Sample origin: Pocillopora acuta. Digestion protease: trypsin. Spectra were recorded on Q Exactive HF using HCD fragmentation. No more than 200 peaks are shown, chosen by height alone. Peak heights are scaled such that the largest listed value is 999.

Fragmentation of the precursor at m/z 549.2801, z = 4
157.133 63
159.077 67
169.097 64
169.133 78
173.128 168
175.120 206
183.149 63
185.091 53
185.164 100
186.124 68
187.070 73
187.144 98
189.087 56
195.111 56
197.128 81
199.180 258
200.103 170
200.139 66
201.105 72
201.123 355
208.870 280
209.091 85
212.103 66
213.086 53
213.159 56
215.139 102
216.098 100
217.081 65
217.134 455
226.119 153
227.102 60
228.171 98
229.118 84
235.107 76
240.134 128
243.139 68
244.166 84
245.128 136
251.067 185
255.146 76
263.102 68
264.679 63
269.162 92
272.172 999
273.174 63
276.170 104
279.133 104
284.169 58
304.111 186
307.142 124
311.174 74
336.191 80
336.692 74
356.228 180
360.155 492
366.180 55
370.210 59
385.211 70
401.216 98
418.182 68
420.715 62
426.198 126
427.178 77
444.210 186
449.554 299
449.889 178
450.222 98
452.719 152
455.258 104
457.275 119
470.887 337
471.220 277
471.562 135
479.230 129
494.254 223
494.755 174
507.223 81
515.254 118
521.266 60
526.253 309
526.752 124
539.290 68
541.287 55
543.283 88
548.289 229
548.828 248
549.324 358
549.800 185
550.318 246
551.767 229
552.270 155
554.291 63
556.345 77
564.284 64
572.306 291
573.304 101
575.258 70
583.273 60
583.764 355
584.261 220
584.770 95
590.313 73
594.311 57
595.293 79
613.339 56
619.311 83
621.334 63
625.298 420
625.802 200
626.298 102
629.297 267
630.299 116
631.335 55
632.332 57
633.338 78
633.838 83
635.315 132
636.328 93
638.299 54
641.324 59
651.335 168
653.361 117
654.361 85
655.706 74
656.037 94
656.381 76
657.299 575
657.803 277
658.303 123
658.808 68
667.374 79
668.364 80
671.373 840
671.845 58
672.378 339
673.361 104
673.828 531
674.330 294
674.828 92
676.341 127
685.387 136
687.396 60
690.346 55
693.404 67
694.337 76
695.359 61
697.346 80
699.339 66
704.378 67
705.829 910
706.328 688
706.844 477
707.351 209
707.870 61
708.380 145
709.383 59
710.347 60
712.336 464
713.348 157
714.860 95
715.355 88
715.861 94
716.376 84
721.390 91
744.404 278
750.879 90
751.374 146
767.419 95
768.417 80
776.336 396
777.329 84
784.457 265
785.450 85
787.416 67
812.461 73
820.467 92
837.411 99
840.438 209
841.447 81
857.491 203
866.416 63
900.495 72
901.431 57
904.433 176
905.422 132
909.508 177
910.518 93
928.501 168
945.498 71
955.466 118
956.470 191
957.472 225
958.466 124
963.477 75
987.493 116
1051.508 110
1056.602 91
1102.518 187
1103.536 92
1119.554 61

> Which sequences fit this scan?
VKQTVDIPFDFKM[Oxidation]NNEPR (secure)

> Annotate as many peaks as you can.
y2 = 272.172, y11 2+ = 705.829, b6 = 671.373, y11 2+ isotope = 706.328, y10 2+ = 657.299, y11-CH4SO 2+ = 673.828, int(PFD) = 360.155, y6-CH4SO = 712.336, y10-CH4SO 2+ = 625.298, y6 = 776.336, y9 2+ = 583.764, b6 isotope = 672.378, y11 3+ = 470.887, y8 2+ = 526.253, y11-CH4SO 2+ isotope = 674.330, b10 2+ = 572.306, y11 3+ isotope = 471.220, y10 2+ isotope = 657.803, y5 = 629.297, b7 = 784.457, y9-CH4SO 2+ = 551.767, y8-CH4SO 2+ = 494.254, y9 2+ isotope = 584.261, b14 2+ = 840.438, y1 = 175.120, y10-CH4SO 2+ isotope = 625.802, y7-NH3 2+ = 444.210, b3 = 356.228, y7 = 904.433, y8-CH4SO 2+ isotope = 494.755, y9-CH4SO 2+ isotope = 552.270, y7 2+ = 452.719, int(PFDFK) = 635.315, y8 2+ isotope = 526.752, y10 2+ 2nd isotope = 658.303, b4 = 457.275, y4 = 515.254, b6-H2O = 653.361, y5 isotope = 630.299, y8 = 1051.508, y3 = 401.216, b2 = 228.171, b7-NH3 = 767.419, y11-CH4SO 2+ 2nd isotope = 674.828, b6-H2O isotope = 654.361, int(PFDF) = 507.223, b6 2+ = 336.191, b7-NH3 isotope = 768.417, b5 = 556.345, y2-NH3 = 255.146, y9-NH3 2+ = 575.258, y10 2+ 3rd isotope = 658.808, y2 isotope = 273.174

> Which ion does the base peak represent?
The annotation at m/z 272.172 is y2, which stands for the last 2 residues (PR), charge 1+.

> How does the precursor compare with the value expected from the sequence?
+1.1 ppm, based on a calculated m/z of 549.2795.